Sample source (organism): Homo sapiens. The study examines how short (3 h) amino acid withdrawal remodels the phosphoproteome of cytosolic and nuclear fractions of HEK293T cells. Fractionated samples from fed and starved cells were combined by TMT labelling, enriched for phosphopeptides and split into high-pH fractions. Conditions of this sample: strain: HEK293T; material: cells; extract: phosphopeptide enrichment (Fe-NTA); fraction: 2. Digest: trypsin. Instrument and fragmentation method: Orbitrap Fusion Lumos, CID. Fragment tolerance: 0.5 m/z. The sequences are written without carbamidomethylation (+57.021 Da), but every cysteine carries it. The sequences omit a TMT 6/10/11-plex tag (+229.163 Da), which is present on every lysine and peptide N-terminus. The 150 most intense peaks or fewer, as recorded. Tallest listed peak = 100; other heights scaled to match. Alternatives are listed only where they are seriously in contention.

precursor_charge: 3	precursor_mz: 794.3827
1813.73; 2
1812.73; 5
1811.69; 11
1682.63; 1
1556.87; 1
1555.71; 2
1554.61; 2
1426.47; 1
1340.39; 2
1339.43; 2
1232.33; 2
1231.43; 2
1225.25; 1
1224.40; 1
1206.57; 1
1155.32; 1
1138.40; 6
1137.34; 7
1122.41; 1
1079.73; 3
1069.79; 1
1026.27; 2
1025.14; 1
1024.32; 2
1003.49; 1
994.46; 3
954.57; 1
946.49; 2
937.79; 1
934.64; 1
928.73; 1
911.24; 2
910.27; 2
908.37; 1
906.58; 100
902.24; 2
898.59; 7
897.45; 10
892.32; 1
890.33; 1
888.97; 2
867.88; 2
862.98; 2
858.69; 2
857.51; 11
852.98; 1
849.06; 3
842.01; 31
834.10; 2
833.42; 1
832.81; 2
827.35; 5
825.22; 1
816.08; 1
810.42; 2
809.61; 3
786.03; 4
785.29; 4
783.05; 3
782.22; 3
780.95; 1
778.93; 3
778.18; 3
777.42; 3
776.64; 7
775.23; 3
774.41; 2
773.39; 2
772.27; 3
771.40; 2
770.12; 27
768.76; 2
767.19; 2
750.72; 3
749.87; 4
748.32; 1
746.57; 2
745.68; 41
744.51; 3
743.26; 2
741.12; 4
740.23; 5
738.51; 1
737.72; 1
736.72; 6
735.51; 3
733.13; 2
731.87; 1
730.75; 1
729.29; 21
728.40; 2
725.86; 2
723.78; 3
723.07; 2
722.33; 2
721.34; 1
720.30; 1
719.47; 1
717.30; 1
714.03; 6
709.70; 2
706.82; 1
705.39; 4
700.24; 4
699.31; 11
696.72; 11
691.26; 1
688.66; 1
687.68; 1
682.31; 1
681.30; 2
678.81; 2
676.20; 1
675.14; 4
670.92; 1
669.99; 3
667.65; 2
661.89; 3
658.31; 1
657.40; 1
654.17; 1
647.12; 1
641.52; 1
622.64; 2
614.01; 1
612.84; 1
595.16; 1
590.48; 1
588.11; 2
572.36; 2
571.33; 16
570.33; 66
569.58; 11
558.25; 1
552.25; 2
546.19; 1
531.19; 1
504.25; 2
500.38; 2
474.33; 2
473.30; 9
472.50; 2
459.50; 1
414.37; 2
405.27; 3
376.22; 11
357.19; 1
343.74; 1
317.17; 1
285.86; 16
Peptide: AAQS(+79.97)NENLSDSQQEPPK
Est. probability: 70%
Not ruled out: AAQSNENLS(+79.97)DSQQEPPK, probability 20%; AAQSNENLSDS(+79.97)QQEPPK, probability 10%
Same sequence; the site is what is uncertain.
Organism: Homo sapiens | Observed mass: 2380.126 Da
Ions assigned (top candidate): 906.58 -> b14++ | 570.33 -> y3 | 842.01 -> b13++ | 729.29 -> b12-H3PO4++ | 285.86 -> y3++ | 571.33 -> y3 13C | 376.22 -> y1 | 699.31 -> y4 | 569.58 -> b8++ | 1811.69 -> b14 | 857.51 -> b14-H3PO4++ | 897.45 -> b14-H2O++ | 473.30 -> y2 | 1137.34 -> b8 | 1138.40 -> b8 13C | 827.35 -> y5 | 1812.73 -> b14 13C | 700.24 -> y4 13C | 994.46 -> b16-H2O++ | 1555.71 -> b12 13C | 474.33 -> y2 13C | 1024.32 -> b7 | 500.38 -> b3 | 414.37 -> y5++ | 910.27 -> b6 | 1554.61 -> b12 | 832.81 -> b13-H2O++ | 681.30 -> y4-H2O | 768.76 -> b12-H2O++ | 911.24 -> b6 13C | 1025.14 -> b7 13C